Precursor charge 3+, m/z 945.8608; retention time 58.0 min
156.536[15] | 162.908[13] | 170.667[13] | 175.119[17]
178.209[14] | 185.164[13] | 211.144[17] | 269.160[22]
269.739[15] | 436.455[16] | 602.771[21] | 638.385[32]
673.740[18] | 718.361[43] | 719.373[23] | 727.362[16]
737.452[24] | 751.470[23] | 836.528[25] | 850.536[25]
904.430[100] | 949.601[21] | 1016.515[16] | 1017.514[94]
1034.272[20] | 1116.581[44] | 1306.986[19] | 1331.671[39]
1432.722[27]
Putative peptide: IPADKILVVLLNNTGGTVLGEMNNAIR (90%)
Modifications: none | Chemical formula: C124H215N35O38S | Precursor mass error: -2.9 ppm | Backbone bonds with an ion: 12 of 26 | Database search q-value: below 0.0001 | Protein: Beta-lactamase peptidase family S12 (Fjoh_0500, A5FMN5) | Organism: Flavobacterium johnsoniae | Measured neutral mass: 2834.561 Da
Explained peaks: 175.119 -> y1; 718.361 -> y6; 904.430 -> y8; 1017.514 -> y9; 1116.581 -> y10; 1331.671 -> y13; 1432.722 -> y14; 211.144 -> b2; 638.385 -> b6; 751.470 -> b7; 850.536 -> b8; 949.601 -> b9

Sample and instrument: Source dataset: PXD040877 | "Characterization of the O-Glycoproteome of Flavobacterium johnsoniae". Source organism: Flavobacterium johnsoniae UW101. The peptides come from proteins digested with trypsin. Data were collected on Orbitrap Fusion Lumos.